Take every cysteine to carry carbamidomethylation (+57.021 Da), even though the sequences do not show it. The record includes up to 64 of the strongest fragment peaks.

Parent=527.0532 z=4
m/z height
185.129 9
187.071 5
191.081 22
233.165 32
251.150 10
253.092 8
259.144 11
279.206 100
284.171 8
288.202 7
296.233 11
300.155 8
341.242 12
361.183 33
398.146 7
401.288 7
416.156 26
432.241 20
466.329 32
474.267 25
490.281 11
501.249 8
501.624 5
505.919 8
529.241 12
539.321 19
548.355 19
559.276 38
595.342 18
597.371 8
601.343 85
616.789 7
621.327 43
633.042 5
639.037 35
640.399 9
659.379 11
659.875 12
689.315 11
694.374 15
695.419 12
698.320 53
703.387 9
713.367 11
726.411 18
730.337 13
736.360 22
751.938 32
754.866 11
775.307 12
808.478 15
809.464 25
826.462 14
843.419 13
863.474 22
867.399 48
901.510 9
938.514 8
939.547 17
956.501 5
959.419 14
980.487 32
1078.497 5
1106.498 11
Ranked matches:
* [Carbamyl]-FIGELGKLDLIHESILHK (confidence 0.99)
Calculated monoisotopic mass: 2104.1681 Da
Error: +7.4 ppm
Bonds covered: 11 of 17
Taxon: Homo sapiens
Order not shown by the fragments: G6-K7, D9-I11, S14-L16, H17-K18
Fragment assignments: 191.081 = b1 | 284.171 = y2 | 300.155 = IGE internal | 361.183 = b3 | 432.241 = y7++ | 501.624 = y13+++ | 539.321 = y14+++ | 597.371 = y5 | 601.343 = y16+++ | 639.037 = y17+++ | 659.379 = y11++ | 659.875 = y11++ iso1 | 726.411 = y6 | 751.938 = y13++ | 808.478 = y14++ | 863.474 = y7 | 901.510 = b8
Further peaks fit a co-eluting peptide: ALYDHLMDFLADR/3 at m/z 527.26, with 185.129 = b2 | 474.267 = y4 | 736.360 = y6 | 867.399 = y7 | 980.487 = y8 | 1106.498 = b9

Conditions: The origin of the sample is Homo sapiens. Proteins were digested with trypsin. The method of fragmentation was HCD.